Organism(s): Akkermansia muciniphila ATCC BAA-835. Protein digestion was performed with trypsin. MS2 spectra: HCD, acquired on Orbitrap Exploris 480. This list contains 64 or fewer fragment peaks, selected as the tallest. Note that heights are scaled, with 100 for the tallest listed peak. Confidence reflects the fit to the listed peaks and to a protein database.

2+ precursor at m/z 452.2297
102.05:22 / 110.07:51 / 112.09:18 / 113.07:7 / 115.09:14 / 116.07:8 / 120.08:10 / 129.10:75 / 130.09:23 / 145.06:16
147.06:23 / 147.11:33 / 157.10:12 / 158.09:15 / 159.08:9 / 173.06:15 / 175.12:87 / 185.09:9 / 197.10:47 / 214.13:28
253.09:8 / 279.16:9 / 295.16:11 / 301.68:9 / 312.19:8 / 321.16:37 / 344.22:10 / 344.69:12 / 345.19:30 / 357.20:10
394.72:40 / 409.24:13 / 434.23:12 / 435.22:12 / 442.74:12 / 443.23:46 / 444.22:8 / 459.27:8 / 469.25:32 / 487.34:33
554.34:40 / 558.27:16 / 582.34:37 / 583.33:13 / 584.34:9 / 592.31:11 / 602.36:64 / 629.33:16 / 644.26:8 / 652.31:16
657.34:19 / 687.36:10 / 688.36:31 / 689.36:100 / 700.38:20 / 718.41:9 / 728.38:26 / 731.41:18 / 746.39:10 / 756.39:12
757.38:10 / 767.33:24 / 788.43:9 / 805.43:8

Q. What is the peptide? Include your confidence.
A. DGEDARLK
ID confidence: 99%
Close rivals: n/a

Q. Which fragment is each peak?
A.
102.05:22 Imm-E / 110.07:51 ? / 112.09:18 Imm-R-NH3 / 113.07:7 ? / 115.09:14 ? / 116.07:8 ? / 120.08:10 ? / 129.10:75 y1-H2O / 130.09:23 y1-NH3 / 145.06:16 a2
147.06:23 ? / 147.11:33 y1 / 157.10:12 ? / 158.09:15 ? / 159.08:9 ? / 173.06:15 b2 / 175.12:87 ? / 185.09:9 ? / 197.10:47 ? / 214.13:28 ?
253.09:8 ? / 279.16:9 ? / 295.16:11 ? / 301.68:9 ? / 312.19:8 ? / 321.16:37 ? / 344.22:10 ? / 344.69:12 ? / 345.19:30 ? / 357.20:10 y6-H2O^2
394.72:40 y7^2 / 409.24:13 ? / 434.23:12 ? / 435.22:12 ? / 442.74:12 ? / 443.23:46 prec-H2O^2 / 444.22:8 ? / 459.27:8 ? / 469.25:32 ? / 487.34:33 y4
554.34:40 ? / 558.27:16 ? / 582.34:37 ? / 583.33:13 ? / 584.34:9 y5-H2O / 592.31:11 ? / 602.36:64 y5 / 629.33:16 ? / 644.26:8 b6 / 652.31:16 ?
657.34:19 ? / 687.36:10 ? / 688.36:31 ? / 689.36:100 ? / 700.38:20 ? / 718.41:9 ? / 728.38:26 ? / 731.41:18 y6 / 746.39:10 ? / 756.39:12 ?
757.38:10 ? / 767.33:24 ? / 788.43:9 y7 / 805.43:8 ?